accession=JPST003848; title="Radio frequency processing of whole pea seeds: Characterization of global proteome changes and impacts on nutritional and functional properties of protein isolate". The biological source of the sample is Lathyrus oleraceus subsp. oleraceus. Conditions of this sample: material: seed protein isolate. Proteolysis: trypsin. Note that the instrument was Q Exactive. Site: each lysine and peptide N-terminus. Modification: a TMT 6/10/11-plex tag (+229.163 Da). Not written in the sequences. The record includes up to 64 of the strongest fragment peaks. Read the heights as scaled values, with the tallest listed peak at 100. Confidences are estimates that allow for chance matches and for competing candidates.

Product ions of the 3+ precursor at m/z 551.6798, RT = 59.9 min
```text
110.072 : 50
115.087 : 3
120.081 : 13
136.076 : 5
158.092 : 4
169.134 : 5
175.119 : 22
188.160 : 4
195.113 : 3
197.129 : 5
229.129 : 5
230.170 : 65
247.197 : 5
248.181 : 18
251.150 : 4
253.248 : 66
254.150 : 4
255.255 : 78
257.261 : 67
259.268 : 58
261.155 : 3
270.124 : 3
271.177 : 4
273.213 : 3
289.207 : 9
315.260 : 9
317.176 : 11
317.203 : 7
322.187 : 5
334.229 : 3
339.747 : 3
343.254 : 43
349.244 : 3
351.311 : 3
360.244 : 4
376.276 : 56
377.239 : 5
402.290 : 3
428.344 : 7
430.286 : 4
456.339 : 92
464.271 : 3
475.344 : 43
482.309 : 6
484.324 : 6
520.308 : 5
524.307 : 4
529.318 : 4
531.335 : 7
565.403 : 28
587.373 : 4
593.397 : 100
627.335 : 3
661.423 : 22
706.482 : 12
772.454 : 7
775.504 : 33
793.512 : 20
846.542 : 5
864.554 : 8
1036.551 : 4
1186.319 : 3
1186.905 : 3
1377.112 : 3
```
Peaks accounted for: 376.276 [y1 +K], 475.344 [y2 +V], 661.423 [y3 +W], 343.254 [b1 +L], 456.339 [b2 +L], 593.397 [b3 +H], 706.482 [b4 +L], 793.512 [b5 +S], 864.554 [b6 +A], 772.454 [y4-NH3], 775.504 [b5-H2O], 846.542 [b6-H2O], 315.260 [a1], 428.344 [a2], 565.403 [a3], 251.150 [int. LH], 110.072 [H immonium], 230.170 [tag ion]
Leading candidate: LLHLSAQWVK
Est. probability: 99%
PTMs: only the fixed ones
Precursor error: -0.2 ppm
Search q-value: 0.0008
Neutral mass: 1652.018 Da
Order not shown by the fragments: none